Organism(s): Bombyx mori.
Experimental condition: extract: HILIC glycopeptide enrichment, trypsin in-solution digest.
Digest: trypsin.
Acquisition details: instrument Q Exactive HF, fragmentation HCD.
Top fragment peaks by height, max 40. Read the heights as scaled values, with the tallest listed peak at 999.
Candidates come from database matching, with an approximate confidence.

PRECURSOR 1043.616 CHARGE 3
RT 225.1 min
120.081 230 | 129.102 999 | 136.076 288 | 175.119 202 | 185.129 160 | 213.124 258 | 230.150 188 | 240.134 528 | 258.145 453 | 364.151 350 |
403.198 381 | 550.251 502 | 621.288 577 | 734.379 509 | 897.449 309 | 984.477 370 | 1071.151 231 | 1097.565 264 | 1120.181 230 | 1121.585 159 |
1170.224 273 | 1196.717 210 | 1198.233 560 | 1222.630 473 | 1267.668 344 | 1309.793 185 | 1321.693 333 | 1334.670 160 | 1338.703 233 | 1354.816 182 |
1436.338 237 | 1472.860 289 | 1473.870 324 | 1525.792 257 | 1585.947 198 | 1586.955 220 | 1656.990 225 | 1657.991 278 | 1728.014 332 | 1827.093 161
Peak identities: {"175.12": "y1 +R", "1196.72": "y10", "1309.79": "y11 +L", "1585.95": "y13 +IY", "1728.01": "y15 +AA", "1827.09": "y16 +V", "1120.18": "y20++", "1198.23": "y22++ +GV", "1354.82": "y25++ +EAL", "1436.34": "y26++ +Y", "258.15": "b2 +(cam)-VT", "550.25": "b4 +YE", "621.29": "b5 +A", "734.38": "b6 +L", "1472.86": "b14", "1656.99": "b16 +AI", "240.13": "b2-H2O", "403.20": "b3-H2O", "129.10": "a1", "230.15": "a2", "185.13": "int AL", "364.15": "int YEA", "136.08": "Imm-Y", "1473.87": "b14 13C", "1586.96": "y13 13C", "1657.99": "b16 13C"}
Leading candidate: (cam)-VTYEALGVVSLLVAAIYLTLYHLLLAPR
Chance of being right: 75%
Competing matches: anything else 25%
Observed mass: 3127.826 Da